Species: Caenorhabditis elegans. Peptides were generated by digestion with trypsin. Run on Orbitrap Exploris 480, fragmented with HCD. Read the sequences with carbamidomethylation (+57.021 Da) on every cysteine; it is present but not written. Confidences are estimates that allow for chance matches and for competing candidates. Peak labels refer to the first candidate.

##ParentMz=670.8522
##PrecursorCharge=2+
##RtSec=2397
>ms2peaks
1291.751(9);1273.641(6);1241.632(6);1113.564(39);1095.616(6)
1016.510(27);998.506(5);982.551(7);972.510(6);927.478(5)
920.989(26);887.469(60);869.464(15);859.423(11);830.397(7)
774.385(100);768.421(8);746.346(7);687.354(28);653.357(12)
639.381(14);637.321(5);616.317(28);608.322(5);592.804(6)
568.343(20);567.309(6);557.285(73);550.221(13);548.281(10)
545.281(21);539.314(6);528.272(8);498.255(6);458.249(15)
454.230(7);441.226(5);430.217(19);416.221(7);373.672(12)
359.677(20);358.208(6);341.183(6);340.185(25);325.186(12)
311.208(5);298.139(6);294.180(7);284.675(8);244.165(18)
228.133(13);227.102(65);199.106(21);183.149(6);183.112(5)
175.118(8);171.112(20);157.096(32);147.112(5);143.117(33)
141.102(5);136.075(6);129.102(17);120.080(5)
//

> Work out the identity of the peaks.
175.118: y1 +R, 458.249: y3 +PW, 545.281: y4 +S, 616.317: y5 +A, 687.354: y6 +A, 774.385: y7 +S, 887.469: y8 +I, 1016.510: y9 +E, 1113.564: y10 +P, 557.285: y10^2, 592.804: y11^2 +A, 1241.632: y12 +G, 157.096: b2 +VG, 228.133: b3 +A, 325.186: b4 +P, 454.230: b5 +E, 567.309: b6 +I, 441.226: y3-NH3, 869.464: y8-H2O, 998.506: y9-H2O, 548.281: y10-H2O^2, 129.102: a2, 539.314: a6, 199.106: internal PE-CO, 227.102: internal PE, 298.139: internal APE, 340.185: internal PEI, 498.255: internal PEISA

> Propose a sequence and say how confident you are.
VGAPEISAASPWR 99%

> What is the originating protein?
Arrestin C-terminal-like domain-containing protein (arrd-25, Q17624), residues 226 to 238.

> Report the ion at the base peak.
You are looking at y7 at m/z 774.385, which corresponds to the last 7 residues (SAASPWR), charge 1+.